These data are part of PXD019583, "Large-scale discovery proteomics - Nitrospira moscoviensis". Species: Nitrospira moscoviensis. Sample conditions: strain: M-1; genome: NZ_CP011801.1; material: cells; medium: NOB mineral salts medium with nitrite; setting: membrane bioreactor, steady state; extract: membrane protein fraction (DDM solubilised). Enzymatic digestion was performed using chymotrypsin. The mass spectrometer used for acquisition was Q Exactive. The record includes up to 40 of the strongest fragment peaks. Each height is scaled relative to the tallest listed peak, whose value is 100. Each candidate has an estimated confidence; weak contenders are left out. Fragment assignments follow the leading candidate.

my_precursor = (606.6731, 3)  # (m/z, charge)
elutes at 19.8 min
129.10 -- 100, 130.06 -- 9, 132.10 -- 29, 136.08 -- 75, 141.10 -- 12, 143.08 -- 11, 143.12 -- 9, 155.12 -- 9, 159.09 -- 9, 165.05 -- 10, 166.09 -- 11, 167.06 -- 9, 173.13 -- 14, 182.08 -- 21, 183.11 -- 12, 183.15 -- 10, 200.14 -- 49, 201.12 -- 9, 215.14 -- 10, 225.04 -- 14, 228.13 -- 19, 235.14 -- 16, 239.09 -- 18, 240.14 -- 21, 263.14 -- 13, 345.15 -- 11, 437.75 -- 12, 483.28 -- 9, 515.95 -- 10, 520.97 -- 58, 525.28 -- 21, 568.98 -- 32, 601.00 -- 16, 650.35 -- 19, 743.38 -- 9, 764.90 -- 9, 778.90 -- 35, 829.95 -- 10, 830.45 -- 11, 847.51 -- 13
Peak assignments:
- y1 +L, 132.10
- y7, 847.51
- y13 3+, 520.97
- b2 +AA, 143.08
- b4 +DS, 345.15
- y14-NH3 2+, 829.95
- b14-NH3 2+, 778.90
- p-NH3 3+, 601.00
- y14-NH3 2+ isotope, 830.45
Peptide matches:
  AADSRKARDGRFLEIL: 0.45
Neutral mass: 1816.997 Da